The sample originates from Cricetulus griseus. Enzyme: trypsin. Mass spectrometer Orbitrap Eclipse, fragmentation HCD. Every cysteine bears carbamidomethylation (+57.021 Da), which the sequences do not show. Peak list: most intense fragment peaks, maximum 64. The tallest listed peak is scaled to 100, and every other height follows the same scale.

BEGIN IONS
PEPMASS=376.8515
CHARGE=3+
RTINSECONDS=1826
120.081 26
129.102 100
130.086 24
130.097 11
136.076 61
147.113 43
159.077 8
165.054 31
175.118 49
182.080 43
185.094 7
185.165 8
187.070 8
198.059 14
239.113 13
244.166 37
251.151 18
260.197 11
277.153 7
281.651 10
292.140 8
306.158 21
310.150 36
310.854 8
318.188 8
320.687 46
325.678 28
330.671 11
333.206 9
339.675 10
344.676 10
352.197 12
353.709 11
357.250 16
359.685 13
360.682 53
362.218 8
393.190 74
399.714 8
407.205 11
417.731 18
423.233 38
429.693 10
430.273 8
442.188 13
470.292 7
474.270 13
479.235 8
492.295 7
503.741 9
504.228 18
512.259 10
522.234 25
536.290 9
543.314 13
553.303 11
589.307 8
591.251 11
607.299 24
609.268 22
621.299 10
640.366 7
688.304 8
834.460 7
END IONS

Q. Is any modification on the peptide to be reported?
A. None to report.

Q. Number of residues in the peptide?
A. Peptide length = 10 residues.

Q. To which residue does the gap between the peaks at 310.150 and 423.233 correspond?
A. The gap amounts to 113.083; the matching residue is leucine or isoleucine (L/I) at residue mass 113.084.

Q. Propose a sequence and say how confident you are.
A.
* ATHLPSESMR (0.99)

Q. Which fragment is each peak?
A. 393.190 [y3], 175.118 [y1], 423.233 [b4], 310.150 [b3], 522.234 [y4], 609.268 [y5], 306.158 [y2], 352.197 [THL internal], 591.251 [y5-H2O], 589.307 [b6-H2O], 688.304 [y6-H2O], 292.140 [b3-H2O]

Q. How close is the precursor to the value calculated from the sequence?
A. Referenced to the computed m/z of 376.8537, the error is -5.9 ppm.

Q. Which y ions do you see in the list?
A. y1, y2, y3, y4 and y5.

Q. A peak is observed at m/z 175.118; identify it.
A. The signal at m/z 175.118 corresponds to y1, namely the last residue (R), charge 1+.